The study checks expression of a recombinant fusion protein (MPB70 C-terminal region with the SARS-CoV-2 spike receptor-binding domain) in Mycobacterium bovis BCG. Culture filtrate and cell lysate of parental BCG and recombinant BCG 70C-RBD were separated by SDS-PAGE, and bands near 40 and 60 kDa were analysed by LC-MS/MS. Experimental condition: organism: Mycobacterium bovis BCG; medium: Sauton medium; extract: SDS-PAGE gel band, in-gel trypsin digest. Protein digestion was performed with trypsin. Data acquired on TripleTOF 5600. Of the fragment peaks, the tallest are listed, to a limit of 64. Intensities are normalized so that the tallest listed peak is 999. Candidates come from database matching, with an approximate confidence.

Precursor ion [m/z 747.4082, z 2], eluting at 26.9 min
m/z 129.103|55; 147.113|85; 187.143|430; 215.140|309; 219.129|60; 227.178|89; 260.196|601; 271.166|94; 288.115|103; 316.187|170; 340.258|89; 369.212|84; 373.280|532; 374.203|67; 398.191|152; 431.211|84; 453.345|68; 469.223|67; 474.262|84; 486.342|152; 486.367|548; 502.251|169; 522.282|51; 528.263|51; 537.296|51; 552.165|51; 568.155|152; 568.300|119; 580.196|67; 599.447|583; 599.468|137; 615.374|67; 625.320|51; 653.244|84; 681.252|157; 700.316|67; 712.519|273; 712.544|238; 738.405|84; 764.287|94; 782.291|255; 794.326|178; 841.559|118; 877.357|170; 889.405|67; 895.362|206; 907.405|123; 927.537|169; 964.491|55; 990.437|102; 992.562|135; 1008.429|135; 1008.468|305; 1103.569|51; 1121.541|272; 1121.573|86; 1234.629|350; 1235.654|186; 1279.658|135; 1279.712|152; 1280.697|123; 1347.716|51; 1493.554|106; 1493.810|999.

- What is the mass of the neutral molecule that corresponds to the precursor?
  1492.802 Da. Working: subtract the proton mass 1.00728 from the m/z, then multiply by 2.

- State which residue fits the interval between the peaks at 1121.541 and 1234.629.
  The spacing comes out at 113.088. That corresponds to leucine or isoleucine (L/I), residue mass 113.084.

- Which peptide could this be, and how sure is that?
  TITDAC[Trioxidation]EILLILK (prob. 0.90)

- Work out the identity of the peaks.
  y(1)-H2O at 129.103 | y(1) at 147.113 | a(2) at 187.143 | b(2) at 215.140 | y(2) at 260.196 | b(3) at 316.187 | ILL internal at 340.258 | y(3) at 373.280 | b(4) at 431.211 | ILLI internal at 453.345 | y(4) at 486.367 | b(5) at 502.251 | y(5) at 599.447 | b(6) at 653.244 | y(6) at 712.544 | precursor-H2O^2 at 738.405 | b(7)-H2O at 764.287 | b(7) at 782.291 | y(7) at 841.559 | b(8)-H2O at 877.357 | b(8) at 895.362 | b(9)-H2O at 990.437 | y(8) at 992.562 | b(9) at 1008.468 | b(10) at 1121.541 | b(11) at 1234.629 | y(11) at 1279.658 | b(12) at 1347.716 | precursor at 1493.810